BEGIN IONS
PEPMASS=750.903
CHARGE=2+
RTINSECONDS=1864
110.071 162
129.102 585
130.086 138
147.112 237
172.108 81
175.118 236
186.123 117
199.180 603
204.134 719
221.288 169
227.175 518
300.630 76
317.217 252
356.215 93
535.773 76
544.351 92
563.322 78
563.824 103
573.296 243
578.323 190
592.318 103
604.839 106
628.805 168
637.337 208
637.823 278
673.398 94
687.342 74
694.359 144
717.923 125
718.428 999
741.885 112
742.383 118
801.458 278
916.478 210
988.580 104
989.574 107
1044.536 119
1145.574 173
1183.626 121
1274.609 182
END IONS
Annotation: 175.118 is y1 | 544.351 is y4 | 673.398 is y5 | 801.458 is y7 | 916.478 is y8 | 1044.536 is y9 | 1145.574 is y10 | 573.296 is y10(2+) | 1274.609 is y11 | 637.823 is y11(2+) | 694.359 is y12(2+) | 227.175 is b2 | 356.215 is b3 | 628.805 is y11-18(2+) | 199.180 is a2 | 741.885 is precursor-18(2+) | 742.383 is precursor-17(2+)
Suggested sequence: LLETQDGAEKQLR (0.99)
Elemental formula: C63H109N19O23; Calculated monoisotopic mass: 1499.7944 Da; Bonds covered: 9 of 12; Measured neutral mass: 1499.791 Da

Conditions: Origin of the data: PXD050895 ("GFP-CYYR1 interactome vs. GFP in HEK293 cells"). The origin of the sample is Homo sapiens. Sample conditions: strain: HEK293; material: cell lysate; extract: GFP-Trap affinity pull-down. Protease: trypsin. Run on Q Exactive HF-X, fragmented with HCD.